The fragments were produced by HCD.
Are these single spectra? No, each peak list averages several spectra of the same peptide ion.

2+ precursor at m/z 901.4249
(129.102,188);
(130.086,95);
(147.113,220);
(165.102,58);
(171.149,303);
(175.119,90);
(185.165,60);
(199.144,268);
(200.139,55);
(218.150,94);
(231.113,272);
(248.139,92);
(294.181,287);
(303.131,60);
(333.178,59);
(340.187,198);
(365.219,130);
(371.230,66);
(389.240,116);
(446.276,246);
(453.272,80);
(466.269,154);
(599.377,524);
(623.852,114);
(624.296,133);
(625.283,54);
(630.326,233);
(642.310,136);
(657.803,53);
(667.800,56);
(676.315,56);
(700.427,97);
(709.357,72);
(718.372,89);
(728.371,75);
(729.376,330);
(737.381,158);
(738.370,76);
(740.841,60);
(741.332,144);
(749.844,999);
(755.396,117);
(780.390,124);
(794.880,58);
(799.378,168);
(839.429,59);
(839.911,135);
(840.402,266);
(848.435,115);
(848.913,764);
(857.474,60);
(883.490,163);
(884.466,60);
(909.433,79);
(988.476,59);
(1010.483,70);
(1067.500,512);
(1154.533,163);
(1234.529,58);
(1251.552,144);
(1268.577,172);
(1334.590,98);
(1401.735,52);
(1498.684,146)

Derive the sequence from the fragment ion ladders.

The 2+ precursor at m/z 901.4249 corresponds to a neutral mass of 1800.835 Da.

y ladder, read from the C-terminal end, beginning with water plus a proton (19.018):
y1 147.113: +128.095 = K
y2 294.181: +147.068 = F
y3 365.219: +71.038 = A
y4 466.269: +101.050 = T
y6 709.357: +243.088 = a gap (could be D + Q, or E + N, or G + W, in either order)
y7 780.390: +71.033 = A
y8 909.433: +129.043 = E
y9 1010.483: +101.050 = T
y10 1067.500: +57.017 = G
y11 1154.533: +87.033 = S
y12 1268.577: +114.044 = N
Remainder from the last y ion to MH+: 533.27 = residues left unassigned

So far the sequence reads [533.27]NSGTEA[243.088]TAFK, with masses in place of the unread parts.

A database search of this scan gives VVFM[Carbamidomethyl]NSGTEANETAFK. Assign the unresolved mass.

533.27 = VVFM[Carbamidomethyl] (calculated 533.267)
243.088 = NE (calculated 243.086)
Total: 1800.835 Da calculated, 1800.835 Da from the precursor.

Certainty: firm, 98%
Matched peaks:
ion	m/z
y10	1067.500
a2	171.149
y2	294.181
b2	199.144
y1	147.113
y1-H2O	129.102
y12	1268.577
y11	1154.533
y4	466.269
y12-NH3	1251.552
y3	365.219
y7	780.390
y1-NH3	130.086
y8	909.433
y6	709.357
y9	1010.483